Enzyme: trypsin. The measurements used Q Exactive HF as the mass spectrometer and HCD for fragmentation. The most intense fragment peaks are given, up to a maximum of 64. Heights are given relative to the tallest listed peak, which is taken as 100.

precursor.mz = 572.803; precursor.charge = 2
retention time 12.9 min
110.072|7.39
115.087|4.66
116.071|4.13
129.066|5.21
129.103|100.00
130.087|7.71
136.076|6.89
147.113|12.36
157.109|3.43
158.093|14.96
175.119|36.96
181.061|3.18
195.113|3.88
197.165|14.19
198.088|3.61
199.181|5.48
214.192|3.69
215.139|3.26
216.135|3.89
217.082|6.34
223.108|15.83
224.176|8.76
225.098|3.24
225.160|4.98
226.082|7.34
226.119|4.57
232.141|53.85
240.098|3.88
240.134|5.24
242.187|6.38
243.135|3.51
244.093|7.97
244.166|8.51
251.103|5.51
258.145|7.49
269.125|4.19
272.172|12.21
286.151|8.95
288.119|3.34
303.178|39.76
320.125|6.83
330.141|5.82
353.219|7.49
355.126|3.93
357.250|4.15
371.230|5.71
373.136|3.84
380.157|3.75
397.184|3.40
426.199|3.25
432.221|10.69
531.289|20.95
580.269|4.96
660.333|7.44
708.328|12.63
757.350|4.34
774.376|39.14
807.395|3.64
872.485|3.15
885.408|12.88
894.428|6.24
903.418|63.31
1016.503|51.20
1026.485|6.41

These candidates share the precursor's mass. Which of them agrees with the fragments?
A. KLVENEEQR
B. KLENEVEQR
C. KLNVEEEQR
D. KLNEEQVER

The answer is B, KLENEVEQR.

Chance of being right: 0.99
Peak annotations: y1-18 157.109 | y1-17 158.093 | y1 175.119 | a2 214.192 | int. LE-28 215.139 | b2-18 224.176 | b2-17 225.160 | int. EN-18 226.082 | b2 242.187 | int. LE 243.135 | int. EN 244.093 | y2-17 286.151 | y2 303.178 | b3-18 353.219 | int. ENE-18 355.126 | b3 371.230 | int. ENE 373.136 | y3 432.221 | y4 531.289 | y5 660.333 | y6-17 757.350 | y6 774.376 | y7-18 885.408 | y7 903.418 | y8 1016.503
Likely interfering peptide: SYSVGASGSSSR/2 at m/z 572.77, with b2 251.103 | y6 580.269 | y8 708.328 | y9 807.395 | y10 894.428